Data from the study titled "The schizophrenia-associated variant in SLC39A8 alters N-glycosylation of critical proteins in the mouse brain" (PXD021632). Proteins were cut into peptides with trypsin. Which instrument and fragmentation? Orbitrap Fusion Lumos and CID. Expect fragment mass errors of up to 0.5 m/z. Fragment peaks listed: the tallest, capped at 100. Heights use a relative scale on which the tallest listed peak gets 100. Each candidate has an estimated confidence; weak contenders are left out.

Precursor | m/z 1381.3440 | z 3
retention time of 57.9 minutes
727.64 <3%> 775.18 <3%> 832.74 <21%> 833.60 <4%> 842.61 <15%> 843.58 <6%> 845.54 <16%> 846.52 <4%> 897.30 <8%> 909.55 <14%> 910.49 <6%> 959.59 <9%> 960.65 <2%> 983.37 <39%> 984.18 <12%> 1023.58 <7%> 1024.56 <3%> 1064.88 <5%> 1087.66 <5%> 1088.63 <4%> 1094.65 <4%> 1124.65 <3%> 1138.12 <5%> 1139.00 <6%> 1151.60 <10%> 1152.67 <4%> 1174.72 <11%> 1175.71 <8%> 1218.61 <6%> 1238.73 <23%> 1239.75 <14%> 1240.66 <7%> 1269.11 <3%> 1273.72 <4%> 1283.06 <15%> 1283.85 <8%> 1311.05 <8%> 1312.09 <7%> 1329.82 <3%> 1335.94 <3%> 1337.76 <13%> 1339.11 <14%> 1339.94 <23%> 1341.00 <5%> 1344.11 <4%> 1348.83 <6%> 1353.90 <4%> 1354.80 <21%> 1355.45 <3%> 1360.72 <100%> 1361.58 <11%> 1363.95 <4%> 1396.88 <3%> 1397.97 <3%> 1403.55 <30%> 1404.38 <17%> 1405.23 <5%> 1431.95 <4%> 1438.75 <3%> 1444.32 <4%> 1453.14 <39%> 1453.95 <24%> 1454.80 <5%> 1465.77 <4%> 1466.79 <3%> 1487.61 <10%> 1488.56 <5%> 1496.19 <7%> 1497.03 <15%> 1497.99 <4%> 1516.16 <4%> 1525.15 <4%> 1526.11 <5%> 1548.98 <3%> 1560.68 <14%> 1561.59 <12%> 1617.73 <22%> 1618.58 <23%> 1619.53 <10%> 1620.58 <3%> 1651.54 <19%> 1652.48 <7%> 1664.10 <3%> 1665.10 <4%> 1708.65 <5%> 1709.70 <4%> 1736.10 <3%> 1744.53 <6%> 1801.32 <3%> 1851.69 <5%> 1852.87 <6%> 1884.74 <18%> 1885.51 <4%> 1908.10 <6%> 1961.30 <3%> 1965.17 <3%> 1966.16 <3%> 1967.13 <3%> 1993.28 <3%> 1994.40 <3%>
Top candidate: (+229.16)-VLTLAN(+0.98)FTTK(+229.16)DEGDYFC(+57.02)ELQVSGANPM(+15.99)SSN(+0.98)K(+229.16)
Conf.: 0.75
Other possibilities: (+229.16)-VLTLAN(+0.98)FTTK(+229.16)DEGDYFC(+57.02)ELQVSGAN(+0.98)PM(+15.99)SSNK(+229.16) [0.10]
Assignments (first sequence): 727.64 [b5], 832.74 [b11^2], 842.61 [b6], 843.58 [b6+i], 897.30 [b12^2], 909.55 [y6], 910.49 [y6+i], 983.37 [b14^2], 1023.58 [y7], 1024.56 [y7+i], 1064.88 [b15^2], 1094.65 [y8], 1151.60 [y9], 1152.67 [y9+i], 1174.72 [b9-NH3], 1238.73 [y10], 1239.75 [y10+i], 1283.06 [b18^2], 1337.76 [y11], 1339.11 [b19^2], 1403.55 [b20^2], 1453.14 [b21^2], 1465.77 [y12], 1466.79 [y12+i], 1487.61 [b22-H2O^2], 1548.98 [b10], 1560.68 [b24^2], 1617.73 [b25^2], 1664.10 [b11], 1965.17 [b14], 1966.16 [b14+i]